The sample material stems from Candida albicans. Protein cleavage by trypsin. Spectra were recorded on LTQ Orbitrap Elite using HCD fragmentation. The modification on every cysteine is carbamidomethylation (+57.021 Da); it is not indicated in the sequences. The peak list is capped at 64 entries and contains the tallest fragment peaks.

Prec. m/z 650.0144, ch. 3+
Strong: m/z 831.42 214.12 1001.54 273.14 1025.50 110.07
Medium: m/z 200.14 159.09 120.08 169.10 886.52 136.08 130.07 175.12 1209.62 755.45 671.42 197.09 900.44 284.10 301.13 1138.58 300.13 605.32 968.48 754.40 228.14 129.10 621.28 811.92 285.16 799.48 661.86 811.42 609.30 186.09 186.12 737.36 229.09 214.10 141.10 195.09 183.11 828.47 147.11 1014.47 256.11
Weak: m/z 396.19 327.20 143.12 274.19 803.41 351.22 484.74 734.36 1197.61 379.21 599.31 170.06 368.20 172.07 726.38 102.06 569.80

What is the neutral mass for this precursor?
Evaluating 3 × (m/z − 1.00728) gives 1947.021 Da.

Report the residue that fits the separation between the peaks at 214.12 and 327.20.
Gap of 113.08 observed, consistent with residue mass 113.08 for leucine or isoleucine (L/I).

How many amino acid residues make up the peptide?
A total of 20 residues.

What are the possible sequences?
{"VNLNGGAIALGHPLGCTGAR": "99%"}

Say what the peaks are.
110.07 = H immonium; 172.07 = NG internal; 175.12 = y1; 186.09 = GGA internal; 186.12 = a2; 195.09 = GH internal; 197.09 = b2-NH3; 200.14 = NL-CO internal; 214.12 = b2; 228.14 = NL internal; 229.09 = NGG internal; 285.16 = LNG internal; 300.13 = NGGA internal; 327.20 = b3; 484.74 = y9++; 569.80 = y11++; 605.32 = y12++; 609.30 = b7-NH3; 621.28 = y6; 661.86 = y13++; 734.36 = y7; 754.40 = y16++; 811.42 = y17++; 811.92 = y17++ isotope; 831.42 = y8; 968.48 = y9; 1025.50 = y10; 1138.58 = y11; 1209.62 = y12

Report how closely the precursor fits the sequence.
Using the theoretical m/z of 650.0109, one obtains an error of +5.4 ppm.

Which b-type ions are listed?
b2 and b3.